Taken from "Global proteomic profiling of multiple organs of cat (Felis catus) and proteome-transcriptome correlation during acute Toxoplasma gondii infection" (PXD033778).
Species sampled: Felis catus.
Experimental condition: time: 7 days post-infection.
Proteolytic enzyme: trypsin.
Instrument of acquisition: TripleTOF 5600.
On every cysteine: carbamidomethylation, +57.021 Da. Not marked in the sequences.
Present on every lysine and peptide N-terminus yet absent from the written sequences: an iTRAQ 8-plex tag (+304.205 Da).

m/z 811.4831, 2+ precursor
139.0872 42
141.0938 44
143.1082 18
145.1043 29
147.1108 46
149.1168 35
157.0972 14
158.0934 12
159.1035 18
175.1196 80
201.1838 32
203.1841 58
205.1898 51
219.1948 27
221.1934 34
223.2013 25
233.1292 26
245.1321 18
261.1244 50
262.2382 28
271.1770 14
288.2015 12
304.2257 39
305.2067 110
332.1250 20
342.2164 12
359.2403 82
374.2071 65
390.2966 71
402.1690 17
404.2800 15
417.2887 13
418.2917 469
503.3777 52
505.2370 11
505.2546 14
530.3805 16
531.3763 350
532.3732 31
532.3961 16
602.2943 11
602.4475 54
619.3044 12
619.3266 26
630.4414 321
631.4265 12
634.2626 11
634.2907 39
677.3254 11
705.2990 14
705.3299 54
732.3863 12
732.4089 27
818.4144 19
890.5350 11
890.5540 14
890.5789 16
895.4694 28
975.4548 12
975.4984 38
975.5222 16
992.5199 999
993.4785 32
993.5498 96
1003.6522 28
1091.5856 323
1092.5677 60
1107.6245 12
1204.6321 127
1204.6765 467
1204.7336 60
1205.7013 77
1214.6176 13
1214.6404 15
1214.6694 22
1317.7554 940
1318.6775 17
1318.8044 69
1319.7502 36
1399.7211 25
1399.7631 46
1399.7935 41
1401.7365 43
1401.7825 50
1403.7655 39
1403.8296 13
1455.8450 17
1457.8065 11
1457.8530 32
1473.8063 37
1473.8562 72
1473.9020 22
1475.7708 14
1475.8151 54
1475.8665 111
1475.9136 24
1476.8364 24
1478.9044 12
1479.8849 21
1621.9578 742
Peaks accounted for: y1 at 175.12, y2 at 288.20, y3 at 359.24, y5 at 619.33, y6 at 732.41, y7 at 895.47, y8 at 992.52, y9 at 1091.59, y10 at 1204.68, b1 at 418.29, b2 at 531.38, b3 at 630.44, b5 at 890.55, b6 at 1003.65, y1-NH3 at 158.09, y2-NH3 at 271.18, y3-NH3 at 342.22, y5-NH3 at 602.29, y8-NH3 at 975.50, a1 at 390.30, a2 at 503.38, a3 at 602.45, prec at 1621.96, internal-PY-CO at 233.13, internal-LM at 245.13, internal-PY at 261.12, internal-MEA at 332.13, internal-PYL at 374.21, internal-PYLME at 634.29, internal-PYLMEA at 705.33
Candidate: LLVPYLMEAIR
Confidence: confident
PTMs: only the fixed ones | Monoisotopic mass: 1620.9580 Da | Error: -3.9 ppm | Backbone bonds with an ion: 9 of 10 | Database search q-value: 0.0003 | Protein match: 3-hydroxyacyl-CoA dehydrogenase (HADH, A0ABI7YAW0) | Taxon: Felis catus